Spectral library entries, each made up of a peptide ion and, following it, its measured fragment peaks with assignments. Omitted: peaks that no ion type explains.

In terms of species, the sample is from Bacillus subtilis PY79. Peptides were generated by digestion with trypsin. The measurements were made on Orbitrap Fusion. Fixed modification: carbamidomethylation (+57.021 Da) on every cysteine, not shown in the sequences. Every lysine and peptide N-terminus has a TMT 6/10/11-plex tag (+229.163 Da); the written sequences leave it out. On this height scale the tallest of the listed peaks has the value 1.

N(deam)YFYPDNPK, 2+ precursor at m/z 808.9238
120.08|0.18 "imm F";136.08|0.07 "imm Y";230.17|1.00 "cleaved tag";327.13|0.04 "int PDN";345.20|0.71 "b1";376.28|0.48 "y1";473.33|0.42 "y2";508.26|0.16 "b2";
587.37|0.12 "y3";627.34|0.09 "a3";655.33|0.15 "b3";790.40|0.04 "a4";799.45|0.18 "y5";818.40|0.09 "b4";962.51|0.05 "y6";1030.47|0.05 "b6"
Confidence: 99%

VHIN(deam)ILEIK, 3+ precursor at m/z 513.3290
110.07|0.06 "imm H";201.12|0.06 "int IN(deam)-28";215.14|0.04 "int LE-28";229.12|0.03 "int IN(deam)";230.17|0.23 "cleaved tag";243.13|0.03 "int LE";301.24|0.05 "a1";329.24|0.18 "b1";
366.18|0.02 "int HIN(deam)";376.28|0.36 "y1";438.30|0.17 "a2";466.30|0.67 "b2";489.36|0.31 "y2";551.39|0.05 "a3";579.38|0.13 "b3";600.39|0.06 "y3-18";
618.40|0.26 "y3";694.41|1.00 "b4";731.49|0.26 "y4";779.50|0.08 "a5";807.50|0.14 "b5";844.57|0.09 "y5";920.58|0.03 "b6";959.60|0.04 "y6"
Confidence: 99%

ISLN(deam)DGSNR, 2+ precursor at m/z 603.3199
112.09|0.03 "imm R-17";158.09|0.07 "y1-17";175.12|0.21 "y1";230.17|0.71 "cleaved tag";231.06|0.03 "int N(deam)D";272.14|0.10 "y2-17";289.16|0.03 "y2";315.26|0.24 "a1";
343.26|0.26 "b1";359.17|0.02 "y3-17";402.29|0.03 "a2";412.28|0.03 "b2-18";415.21|0.05 "y4-18";416.19|0.09 "y4-17";430.29|0.30 "b2";433.22|0.92 "y4";
515.38|0.09 "a3";525.36|0.05 "b3-18";530.23|0.04 "y5-18";531.22|0.08 "y5-17";543.37|0.19 "b3";548.24|0.75 "y5";645.26|0.05 "y6-18";646.25|0.08 "y6-17";
658.40|0.37 "b4";663.27|0.31 "y6";773.43|0.31 "b5";776.36|0.05 "y7";802.45|0.03 "a6";830.45|0.11 "b6";846.36|0.02 "y8-17";863.39|0.20 "y8";
889.49|0.05 "a7";899.47|0.04 "b7-18";917.48|0.06 "b7";1205.64|1.00 "p"
Confidence: 99%

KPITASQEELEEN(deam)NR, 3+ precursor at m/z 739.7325
158.09|0.04 "y1-17";175.12|0.16 "y1";216.10|0.03 "int SQ";230.17|0.49 "cleaved tag";241.08|0.04 "int EE-18";243.13|0.03 "int EL";259.09|0.03 "int EE";272.14|0.21 "y2-17";
289.16|1.00 "y2";386.18|0.04 "y3-18";404.19|0.09 "y3";528.85|0.15 "b6(2+)";533.23|0.05 "y4";559.43|0.33 "a1";587.43|0.42 "b1";662.28|0.03 "y5";
684.48|0.07 "b2";769.57|0.26 "a3";775.36|0.07 "y6";797.57|0.19 "b3";870.62|0.13 "a4";880.61|0.05 "b4-18";898.62|0.34 "b4";904.41|0.06 "y7";
941.66|0.15 "a5";969.65|0.27 "b5";1028.69|0.11 "a6";1033.45|0.05 "y8";1038.67|0.09 "b6-18";1056.69|0.06 "b6";1144.49|0.03 "y9-17";1156.75|0.15 "a7";
1166.73|0.10 "b7-18";1184.74|0.26 "b7";1248.54|0.04 "y10";1285.79|0.09 "a8";1313.79|0.42 "b8";1414.83|0.08 "a9";1420.63|0.04 "y12";1424.80|0.06 "b9-18";
1442.83|0.48 "b9";1555.91|0.07 "b10";1630.77|0.10 "y14";1684.95|0.05 "b11"
Confidence: 99%